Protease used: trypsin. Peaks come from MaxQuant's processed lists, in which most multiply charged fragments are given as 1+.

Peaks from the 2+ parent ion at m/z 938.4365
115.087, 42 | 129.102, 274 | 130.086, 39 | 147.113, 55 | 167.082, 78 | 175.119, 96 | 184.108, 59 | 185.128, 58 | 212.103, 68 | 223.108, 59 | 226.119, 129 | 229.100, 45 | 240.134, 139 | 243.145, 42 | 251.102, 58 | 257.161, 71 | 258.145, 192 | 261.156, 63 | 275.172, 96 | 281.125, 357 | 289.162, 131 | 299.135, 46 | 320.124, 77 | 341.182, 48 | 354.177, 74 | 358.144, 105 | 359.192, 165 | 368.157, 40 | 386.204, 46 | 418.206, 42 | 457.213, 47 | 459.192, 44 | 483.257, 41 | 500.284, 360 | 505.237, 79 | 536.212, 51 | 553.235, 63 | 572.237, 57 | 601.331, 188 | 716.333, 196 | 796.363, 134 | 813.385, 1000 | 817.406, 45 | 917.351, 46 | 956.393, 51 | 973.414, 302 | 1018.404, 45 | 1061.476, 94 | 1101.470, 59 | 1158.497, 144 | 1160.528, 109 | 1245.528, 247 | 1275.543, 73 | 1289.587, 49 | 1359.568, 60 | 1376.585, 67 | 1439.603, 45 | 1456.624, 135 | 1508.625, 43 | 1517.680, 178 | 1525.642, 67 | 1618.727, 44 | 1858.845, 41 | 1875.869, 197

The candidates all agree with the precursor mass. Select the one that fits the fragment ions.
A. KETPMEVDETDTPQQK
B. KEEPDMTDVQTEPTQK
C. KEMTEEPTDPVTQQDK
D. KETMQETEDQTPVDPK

Pick A, KETPMEVDETDTPQQK. b and y ions matched: 14 for A, 4 for B, 4 for C and 5 for D.

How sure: 99%
Identified fragments: y4 (500.284), y1-H2O (129.102), p (1875.869), b6 (716.333), b2 (258.145), y5 (601.331), y13 (1517.680), b3 (359.192), b2-H2O (240.134), b13-NH3 (1456.624), internal PME (358.144), y2 (275.172), y9 (1061.476), internal PQQ (354.177), b11 (1275.543), y2-H2O (257.161), b12 (1376.585), b12-NH3 (1359.568), internal PMEVD (572.237), y1 (147.113), y11 (1289.587), b3-H2O (341.182), internal PMEV (457.213), y3-NH3 (386.204), y7 (817.406), y14 (1618.727), internal ETPM (459.192), y4-NH3 (483.257), y1-NH3 (130.086)